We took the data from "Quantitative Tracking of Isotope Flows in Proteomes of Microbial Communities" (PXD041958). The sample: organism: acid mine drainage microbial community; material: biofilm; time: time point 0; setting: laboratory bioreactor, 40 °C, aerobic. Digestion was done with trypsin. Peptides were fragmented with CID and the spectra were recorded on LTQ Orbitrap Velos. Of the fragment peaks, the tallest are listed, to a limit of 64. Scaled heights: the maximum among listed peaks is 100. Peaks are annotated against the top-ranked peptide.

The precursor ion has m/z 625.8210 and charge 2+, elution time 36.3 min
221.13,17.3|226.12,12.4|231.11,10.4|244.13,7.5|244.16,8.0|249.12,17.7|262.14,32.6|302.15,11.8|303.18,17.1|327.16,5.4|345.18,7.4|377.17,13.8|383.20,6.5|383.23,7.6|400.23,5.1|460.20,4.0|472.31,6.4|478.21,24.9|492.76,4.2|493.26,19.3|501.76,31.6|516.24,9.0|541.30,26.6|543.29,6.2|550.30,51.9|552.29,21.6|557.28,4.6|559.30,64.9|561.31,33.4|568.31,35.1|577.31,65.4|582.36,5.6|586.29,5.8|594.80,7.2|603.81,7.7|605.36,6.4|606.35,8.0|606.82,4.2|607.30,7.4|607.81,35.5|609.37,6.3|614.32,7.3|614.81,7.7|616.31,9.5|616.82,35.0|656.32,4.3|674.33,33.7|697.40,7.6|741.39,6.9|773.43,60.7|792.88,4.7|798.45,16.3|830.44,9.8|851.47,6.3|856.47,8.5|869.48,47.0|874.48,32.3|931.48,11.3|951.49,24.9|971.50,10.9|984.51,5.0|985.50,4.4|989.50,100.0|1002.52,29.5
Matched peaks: 262.14 = y2 +KD; 377.17 = y3 +D; 478.21 = y4 +T; 674.33 = y6 +PV; 830.44 = y7 +R; 931.48 = y8 +T; 1002.52 = y9 +A; 501.76 = y9 2+; 552.29 = y10 2+ +T; 249.12 = b2 +FT; 577.31 = b5 +ATR; 773.43 = b7 +PV; 874.48 = b8 +T; 989.50 = b9 +D; 559.30 = b10 2+ +K; 244.13 = y2-H2O; 460.20 = y4-H2O; 656.32 = y6-H2O; 984.51 = y9-H2O; 985.50 = y9-NH3; 492.76 = y9-H2O 2+; 493.26 = y9-NH3 2+; 543.29 = y10-H2O 2+; 231.11 = b2-H2O; 302.15 = b3-H2O; 856.47 = b8-H2O; 971.50 = b9-H2O; 550.30 = b10-H2O 2+; 221.13 = a2; 616.82 = precursor-H2O 2+; 327.16 = internal-TDK-H2O; 345.18 = internal-TDK; 541.30 = internal-PVTDK
Match: FTATRPVTDKD (confidence 99%)
Chemical formula: C54H87N15O19
Calculated monoisotopic mass: 1249.6303 Da
Precursor mass error: -2.3 ppm
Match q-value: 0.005
Cleavage: one end was not made by the enzyme
Stretches of unproven order: P6-V7